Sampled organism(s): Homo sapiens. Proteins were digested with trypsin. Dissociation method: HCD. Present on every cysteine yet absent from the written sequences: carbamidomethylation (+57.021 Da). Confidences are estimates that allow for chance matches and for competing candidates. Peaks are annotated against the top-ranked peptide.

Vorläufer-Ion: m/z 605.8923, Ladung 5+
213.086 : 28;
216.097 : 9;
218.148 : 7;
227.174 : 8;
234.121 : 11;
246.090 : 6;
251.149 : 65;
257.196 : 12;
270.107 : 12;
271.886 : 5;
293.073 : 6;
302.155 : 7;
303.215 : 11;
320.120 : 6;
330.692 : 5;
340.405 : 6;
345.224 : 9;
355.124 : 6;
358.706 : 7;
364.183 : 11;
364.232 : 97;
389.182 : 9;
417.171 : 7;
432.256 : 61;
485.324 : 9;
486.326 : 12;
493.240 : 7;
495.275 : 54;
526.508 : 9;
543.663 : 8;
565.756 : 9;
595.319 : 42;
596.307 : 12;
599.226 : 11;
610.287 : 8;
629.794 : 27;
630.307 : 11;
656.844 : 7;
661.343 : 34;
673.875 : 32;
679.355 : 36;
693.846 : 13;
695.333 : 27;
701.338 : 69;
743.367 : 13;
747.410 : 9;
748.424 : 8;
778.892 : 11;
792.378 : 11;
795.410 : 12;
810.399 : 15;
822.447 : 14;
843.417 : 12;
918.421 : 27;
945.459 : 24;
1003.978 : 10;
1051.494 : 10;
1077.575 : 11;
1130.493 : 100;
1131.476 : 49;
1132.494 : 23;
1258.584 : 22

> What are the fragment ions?
345.224 y3 +IGR, 432.256 y4 +S, 595.319 y5 +Y, 918.421 y7 +CY, 1130.493 y9 +PD, 565.756 y9++, 1258.584 y10 +K, 629.794 y10++, 693.846 y11++ +K, 743.367 y12++ +V, 778.892 y13++ +A, 843.417 y14++ +E, 945.459 y16++ +GF, 1051.494 y18++ +PD, 701.338 y18+++, 251.149 b2 +IH, 364.232 b3 +I, 495.275 b4 +M, 679.355 b6 +PS, 810.399 b7 +M, 661.343 b6-H2O, 792.378 b7-H2O, 213.086 internal-PD, 246.090 internal-MN, 257.196 internal-KK, 270.107 internal-PDG, 364.183 internal-YSI

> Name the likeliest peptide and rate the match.
IHIMPSMNPDGFEAVKKPDCYYSIGR
Match confidence: almost certain, 99%

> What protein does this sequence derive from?
Carboxypeptidase M (CPM, P14384), residues 119 to 144.